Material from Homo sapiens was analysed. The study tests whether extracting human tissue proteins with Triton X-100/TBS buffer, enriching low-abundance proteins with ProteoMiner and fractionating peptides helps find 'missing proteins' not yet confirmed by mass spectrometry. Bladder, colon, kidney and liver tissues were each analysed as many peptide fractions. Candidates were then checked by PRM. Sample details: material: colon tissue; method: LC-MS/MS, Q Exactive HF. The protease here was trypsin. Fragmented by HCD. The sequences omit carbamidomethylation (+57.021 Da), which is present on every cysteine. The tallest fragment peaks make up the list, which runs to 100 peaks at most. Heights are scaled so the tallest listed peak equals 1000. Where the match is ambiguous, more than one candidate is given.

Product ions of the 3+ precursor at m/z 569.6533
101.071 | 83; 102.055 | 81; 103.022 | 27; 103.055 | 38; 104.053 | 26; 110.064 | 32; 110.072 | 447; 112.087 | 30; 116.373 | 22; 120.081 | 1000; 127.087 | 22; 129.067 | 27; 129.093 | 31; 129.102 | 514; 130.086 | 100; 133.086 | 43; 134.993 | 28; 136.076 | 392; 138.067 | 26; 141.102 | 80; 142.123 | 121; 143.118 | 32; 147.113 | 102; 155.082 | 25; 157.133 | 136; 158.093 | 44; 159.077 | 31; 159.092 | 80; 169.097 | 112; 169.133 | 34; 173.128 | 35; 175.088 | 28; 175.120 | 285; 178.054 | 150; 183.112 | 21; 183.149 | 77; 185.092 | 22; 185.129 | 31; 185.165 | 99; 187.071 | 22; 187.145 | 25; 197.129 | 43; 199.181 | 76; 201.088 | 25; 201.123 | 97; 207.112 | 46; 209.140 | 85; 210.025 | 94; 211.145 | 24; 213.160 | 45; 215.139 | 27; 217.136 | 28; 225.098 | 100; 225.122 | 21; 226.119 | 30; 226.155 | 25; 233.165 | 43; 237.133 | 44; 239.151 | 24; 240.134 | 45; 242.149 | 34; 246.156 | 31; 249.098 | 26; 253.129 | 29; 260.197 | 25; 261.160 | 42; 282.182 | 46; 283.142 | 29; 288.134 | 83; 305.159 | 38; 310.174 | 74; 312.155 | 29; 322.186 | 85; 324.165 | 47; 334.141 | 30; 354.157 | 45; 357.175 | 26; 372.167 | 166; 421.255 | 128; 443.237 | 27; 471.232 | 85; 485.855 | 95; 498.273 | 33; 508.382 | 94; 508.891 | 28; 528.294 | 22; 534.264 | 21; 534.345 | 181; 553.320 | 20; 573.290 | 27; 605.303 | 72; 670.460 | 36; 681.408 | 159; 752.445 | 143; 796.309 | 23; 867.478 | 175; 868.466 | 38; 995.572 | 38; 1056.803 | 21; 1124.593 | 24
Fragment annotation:
immonium Q 101.071
immonium H 110.072
immonium R-NH3 112.087
immonium F 120.081
y1-NH3 158.093
y1 175.120
a2 207.112
y2-NH3 305.159
y2 322.186
internal SHV 324.165
internal DAF 334.141
b3-H2O 354.157
b3 372.167
y3 421.255
b4 471.232
y4 534.345
y9-H2O(2+) 553.320
y5 681.408
y6 752.445
y7 867.478
y8 995.572
Rank 1: FSHVLQKDAFLVFR
Estimated probability: 0.99
Other possibilities: nothing close
Elemental formula: C82H123N21O19 | Error: +4.5 ppm | Explained intensity: 42% | Bonds covered: 10 of 13 | Source protein: Brefeldin A-inhibited guanine nucleotide-exchange protein 2 (ARFGEF2, Q9Y6D5) | Species: Homo sapiens | Order taken from the database: F1-H3, L5-Q6